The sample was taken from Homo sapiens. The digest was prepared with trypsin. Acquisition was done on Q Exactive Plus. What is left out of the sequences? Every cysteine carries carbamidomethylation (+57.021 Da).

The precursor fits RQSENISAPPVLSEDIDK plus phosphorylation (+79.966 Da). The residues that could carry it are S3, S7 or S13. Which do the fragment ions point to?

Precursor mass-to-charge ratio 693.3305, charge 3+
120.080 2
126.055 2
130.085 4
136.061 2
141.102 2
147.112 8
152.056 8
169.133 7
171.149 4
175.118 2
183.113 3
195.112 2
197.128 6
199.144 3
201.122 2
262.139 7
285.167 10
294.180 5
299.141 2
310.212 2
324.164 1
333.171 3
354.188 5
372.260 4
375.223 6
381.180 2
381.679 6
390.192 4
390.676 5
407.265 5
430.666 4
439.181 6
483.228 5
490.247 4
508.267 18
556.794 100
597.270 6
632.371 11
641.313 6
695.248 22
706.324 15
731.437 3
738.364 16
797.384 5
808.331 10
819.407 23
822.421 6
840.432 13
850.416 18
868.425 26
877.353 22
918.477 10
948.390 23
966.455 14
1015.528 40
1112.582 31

Supporting ion data: b5 at 695.248 and b6 at 808.331. Fit: S3, not S7. y10++ at 556.794, y9 at 1015.528 and y10 at 1112.582 will fit S3 but will not fit S13. The site is S3, and the peptide is written RQS(+79.97)ENISAPPVLSEDIDK.

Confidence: 99%
Peak assignments: 556.794 [y10++]; 1015.528 [y9]; 1112.582 [y10]; 868.425 [b8-H3PO4]; 948.390 [b8-H2O]; 819.407 [y7]; 695.248 [b5]; 877.353 [b7-H2O]; 508.267 [y9++]; 706.324 [y6]; 918.477 [y8]; 808.331 [b6]; 285.167 [b2]; 147.112 [y1]; 262.139 [y2]; 169.133 [internal-PV-CO]; 597.270 [b5-H3PO4]; 439.181 [b7-H2O++]; 375.223 [y3]; 197.128 [internal-PV]; 641.313 [internal-PVLSED]; 483.228 [b4-H3PO4]; 797.384 [b7-H3PO4]; 294.180 [internal-PPV]; 354.188 [b3-H3PO4]; 407.265 [internal-PPVL]; 130.085 [y1-NH3]; 490.247 [y4]; 183.113 [internal-IS-H2O]; 195.112 [internal-PP]; 299.141 [b5-H3PO4++]; 310.212 [internal-PVL]; 201.122 [internal-IS]